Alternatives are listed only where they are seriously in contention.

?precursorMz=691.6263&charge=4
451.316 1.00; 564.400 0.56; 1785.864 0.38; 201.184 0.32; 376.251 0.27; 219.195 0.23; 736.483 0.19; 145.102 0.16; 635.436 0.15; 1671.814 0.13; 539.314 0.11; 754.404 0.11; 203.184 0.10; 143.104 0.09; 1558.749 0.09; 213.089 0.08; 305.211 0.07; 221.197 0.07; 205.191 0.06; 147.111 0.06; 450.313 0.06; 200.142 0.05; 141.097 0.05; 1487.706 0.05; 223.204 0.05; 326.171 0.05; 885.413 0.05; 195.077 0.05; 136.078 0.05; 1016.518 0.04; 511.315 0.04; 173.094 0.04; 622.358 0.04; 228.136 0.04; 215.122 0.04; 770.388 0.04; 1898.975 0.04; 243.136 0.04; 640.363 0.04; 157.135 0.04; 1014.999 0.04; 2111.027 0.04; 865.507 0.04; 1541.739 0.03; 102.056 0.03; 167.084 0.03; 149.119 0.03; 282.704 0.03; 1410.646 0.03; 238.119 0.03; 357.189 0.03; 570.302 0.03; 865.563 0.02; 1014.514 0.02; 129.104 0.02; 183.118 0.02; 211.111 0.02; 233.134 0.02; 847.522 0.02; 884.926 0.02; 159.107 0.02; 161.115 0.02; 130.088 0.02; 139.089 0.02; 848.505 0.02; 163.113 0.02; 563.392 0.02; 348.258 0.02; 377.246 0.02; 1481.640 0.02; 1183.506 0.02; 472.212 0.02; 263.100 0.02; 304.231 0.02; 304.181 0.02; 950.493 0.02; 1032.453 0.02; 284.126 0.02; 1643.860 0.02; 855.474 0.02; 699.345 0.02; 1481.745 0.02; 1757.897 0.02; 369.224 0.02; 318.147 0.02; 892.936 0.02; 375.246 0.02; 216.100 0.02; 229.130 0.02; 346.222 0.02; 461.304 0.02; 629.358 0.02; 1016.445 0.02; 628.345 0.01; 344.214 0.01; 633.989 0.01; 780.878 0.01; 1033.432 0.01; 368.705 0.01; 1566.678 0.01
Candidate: [iTRAQ8plex]-AYTNFDAERDALNIETAIK[iTRAQ8plex] (99%)
Modifications: an iTRAQ 8-plex tag on the N-terminus and an iTRAQ 8-plex tag on K19
Formula: C108[13C]14H195N31[15N]2O39
Theoretical neutral mass: 2762.4700 Da
Mass error: +2.2 ppm
Order not shown by the fragments: F5-D6, A7-D10
Annotation: immonium E (102.056), immonium Y (136.078), int. TA (173.094), int. TN (216.100), int. LN (228.136), int. IE (243.136), y(2)²⁺ (282.704), cleaved tag (305.211), a(1) (348.258), int. AER (357.189), b(1) (376.251), y(1) (451.316), int. DAER (472.212), a(2) (511.315), b(2) (539.314), y(2) (564.400), b(3)-H2O (622.358), y(3) (635.436), b(3) (640.363), y(4) (736.483), b(4) (754.404), y(5)-H2O (847.522), y(5)-NH3 (848.505), y(13)-H2O²⁺ (865.507), b(13)-NH3²⁺ (884.926), b(15)²⁺ (1014.514), b(6) (1016.518), b(10) (1487.706), b(11)-NH3 (1541.739), b(11) (1558.749), b(12) (1671.814), b(13) (1785.864), b(14) (1898.975), b(16)-H2O (2111.027)

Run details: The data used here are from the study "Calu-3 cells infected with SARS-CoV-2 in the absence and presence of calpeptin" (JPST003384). The specimen is from Homo sapiens. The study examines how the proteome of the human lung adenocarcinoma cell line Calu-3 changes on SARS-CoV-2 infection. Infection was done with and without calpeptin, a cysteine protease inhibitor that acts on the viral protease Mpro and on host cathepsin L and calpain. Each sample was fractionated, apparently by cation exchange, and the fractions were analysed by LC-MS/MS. Recorded for this sample: strain: Calu-3; material: cells. The digesting enzyme was trypsin. MS instrument: TripleTOF 5600.